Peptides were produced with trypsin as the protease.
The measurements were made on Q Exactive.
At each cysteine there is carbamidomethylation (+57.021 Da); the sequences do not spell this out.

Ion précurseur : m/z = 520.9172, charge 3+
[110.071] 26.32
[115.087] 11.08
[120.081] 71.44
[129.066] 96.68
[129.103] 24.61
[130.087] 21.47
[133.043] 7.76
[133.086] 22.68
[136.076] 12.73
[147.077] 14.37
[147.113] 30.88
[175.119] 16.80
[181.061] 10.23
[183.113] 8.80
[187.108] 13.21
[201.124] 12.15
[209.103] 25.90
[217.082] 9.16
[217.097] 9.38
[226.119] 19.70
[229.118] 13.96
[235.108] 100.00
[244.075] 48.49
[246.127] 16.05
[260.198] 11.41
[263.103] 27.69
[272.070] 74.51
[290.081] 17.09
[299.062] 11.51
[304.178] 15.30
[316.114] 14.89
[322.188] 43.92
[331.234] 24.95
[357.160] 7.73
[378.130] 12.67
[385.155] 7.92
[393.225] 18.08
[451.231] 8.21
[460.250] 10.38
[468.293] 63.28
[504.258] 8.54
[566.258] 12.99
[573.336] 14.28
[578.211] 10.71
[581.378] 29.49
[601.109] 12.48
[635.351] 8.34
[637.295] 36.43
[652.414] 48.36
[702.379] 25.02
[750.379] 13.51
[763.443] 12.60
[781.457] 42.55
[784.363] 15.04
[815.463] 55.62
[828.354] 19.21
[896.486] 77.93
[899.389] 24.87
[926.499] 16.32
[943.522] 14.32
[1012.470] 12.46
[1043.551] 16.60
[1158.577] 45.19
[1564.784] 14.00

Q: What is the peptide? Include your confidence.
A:
  ECIDFDEAIHAIK (secure)

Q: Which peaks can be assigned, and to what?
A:
110.071: immonium H
120.081: immonium F
129.103: y1-H2O+
130.087: y1-NH3+
133.043: immonium C(cam)
147.113: y1+
260.198: y2+
272.070: b2-H2O+
290.081: b2+
316.114: DEA internal
322.188: AIH internal
331.234: y3+
378.130: DFD internal
385.155: b3-H2O+
393.225: AIHA internal
451.231: EAIH internal
468.293: y4+
581.378: y5+
652.414: y6+
763.443: y7-H2O+
781.457: y7+
896.486: y8+
1043.551: y9+
1158.577: y10+

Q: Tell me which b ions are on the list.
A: b2.

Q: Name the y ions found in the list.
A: y1, y2, y3, y4, y5, y6, y7, y8, y9 and y10.